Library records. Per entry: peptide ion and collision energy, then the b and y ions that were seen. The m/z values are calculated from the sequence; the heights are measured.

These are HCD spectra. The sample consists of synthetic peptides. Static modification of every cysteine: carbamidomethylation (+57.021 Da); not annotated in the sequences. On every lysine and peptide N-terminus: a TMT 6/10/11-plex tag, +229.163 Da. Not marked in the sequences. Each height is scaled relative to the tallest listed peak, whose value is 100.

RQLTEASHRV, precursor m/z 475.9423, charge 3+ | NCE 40
193.639	35	b1^2
206.127	11	y3^2
249.643	9	y4^2
257.669	32	b2^2
274.187	17	y2
285.161	9	y5^2
314.211	6	b3^2
364.734	15	b4^2
386.271	45	b1
400.206	6	y7^2
411.246	27	y3
429.256	83	b5^2
464.774	45	b6^2
498.278	64	y4
508.290	100	b7^2
514.330	5	b2
569.315	83	y5
576.820	61	b8^2
698.358	52	y6
799.406	33	y7
857.504	14	b5
912.490	11	y8
928.541	8	b6
1015.573	20	b7
1040.548	5	y9

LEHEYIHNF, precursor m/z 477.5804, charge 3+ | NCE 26
166.086	22	y1
280.129	30	y2
305.182	76	b3^2
343.254	6	b1
369.703	85	b4^2
417.188	33	y3
451.234	79	b5^2
472.297	100	b2
480.222	5	y7^2
507.777	53	b6^2
530.272	12	y4
576.306	81	b7^2
609.356	47	b3
633.327	19	b8^2
693.336	32	y5
738.398	20	b4
822.378	26	y6
901.462	42	b5
1014.546	92	b6

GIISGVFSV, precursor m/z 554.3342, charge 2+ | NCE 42
118.086	13	y1
205.118	36	y2
287.192	9	b1
400.276	30	b2
513.360	18	b3
600.392	22	b4
657.413	100	b5
756.482	34	b6

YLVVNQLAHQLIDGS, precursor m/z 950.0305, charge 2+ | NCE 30
391.182	1	y4
393.234	7	b1
504.266	1	y5
506.318	8	b2
605.386	12	b3
632.325	4	y6
634.372	29	b9^2
698.401	100	b10^2
704.454	10	b4
754.943	81	b11^2
769.384	13	y7
811.485	34	b12^2
818.497	5	b5
840.421	4	y8
868.998	40	b13^2
897.509	8	b14^2
946.556	11	b6
953.505	1	y9
1059.640	12	b7
1130.677	23	b8
1195.607	1	y11
1267.736	4	b9
1294.675	1	y12

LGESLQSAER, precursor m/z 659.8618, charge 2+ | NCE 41
175.119	100	y1
304.162	8	y2
343.254	22	b1
375.199	10	y3
400.276	15	b2
462.231	12	y4
529.318	40	b3
590.289	6	y5
616.350	76	b4
703.373	8	y6
729.434	37	b5
790.405	24	y7
857.493	22	b6
919.448	6	y8
944.525	11	b7
976.469	29	y9
1015.562	3	b8

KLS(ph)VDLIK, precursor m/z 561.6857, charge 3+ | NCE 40
294.218	45	b1^2
350.760	35	b2^2
376.276	100	y1
489.360	53	y2
541.307	24	b5^2
587.428	10	b1
597.849	7	b6^2
602.444	85	y3
700.512	6	b2
717.471	29	y4
816.539	14	y5
966.579	3	b4